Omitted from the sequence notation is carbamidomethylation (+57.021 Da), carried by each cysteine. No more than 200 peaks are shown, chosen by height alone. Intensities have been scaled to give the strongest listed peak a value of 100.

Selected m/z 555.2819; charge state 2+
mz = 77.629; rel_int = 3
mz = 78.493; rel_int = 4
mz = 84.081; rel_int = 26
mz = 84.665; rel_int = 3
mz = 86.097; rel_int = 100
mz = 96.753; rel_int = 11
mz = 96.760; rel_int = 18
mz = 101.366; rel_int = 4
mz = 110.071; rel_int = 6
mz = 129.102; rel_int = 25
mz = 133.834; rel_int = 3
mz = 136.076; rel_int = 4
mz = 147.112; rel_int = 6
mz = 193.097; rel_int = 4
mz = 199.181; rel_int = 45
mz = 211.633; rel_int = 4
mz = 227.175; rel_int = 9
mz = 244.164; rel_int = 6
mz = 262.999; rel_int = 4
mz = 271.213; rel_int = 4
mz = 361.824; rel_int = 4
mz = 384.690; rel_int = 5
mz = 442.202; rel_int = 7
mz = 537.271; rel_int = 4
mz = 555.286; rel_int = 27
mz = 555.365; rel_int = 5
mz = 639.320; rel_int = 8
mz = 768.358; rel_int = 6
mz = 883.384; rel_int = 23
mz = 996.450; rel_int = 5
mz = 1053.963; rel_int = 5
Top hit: ILDEGNHSPK, confident, 99%
Chemical formula: C47H76N14O17; Calculated mass: 1108.5513 Da; Precursor mass error: -1.8 ppm; Intensity explained: 70%; Bond coverage: 5 of 9; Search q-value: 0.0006; Stretches of unproven order: G5-S8
Fragment ions: immonium K-17 84.081 | immonium L/I 86.097 | immonium H 110.071 | y1-18 129.102 | y1 147.112 | a2 199.181 | b2 227.175 | y2 244.164 | y7^2 384.690 | y8^2 442.202 | y6 639.320 | y7 768.358 | y8 883.384

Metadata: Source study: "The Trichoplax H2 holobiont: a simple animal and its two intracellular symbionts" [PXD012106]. Taxonomy: Trichoplax sp. H2. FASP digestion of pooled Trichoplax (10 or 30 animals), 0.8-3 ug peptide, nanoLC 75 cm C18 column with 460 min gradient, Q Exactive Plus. Recorded for this sample: material: whole animals. Proteins were subjected to digestion with trypsin. Spectra were acquired by HCD fragmentation.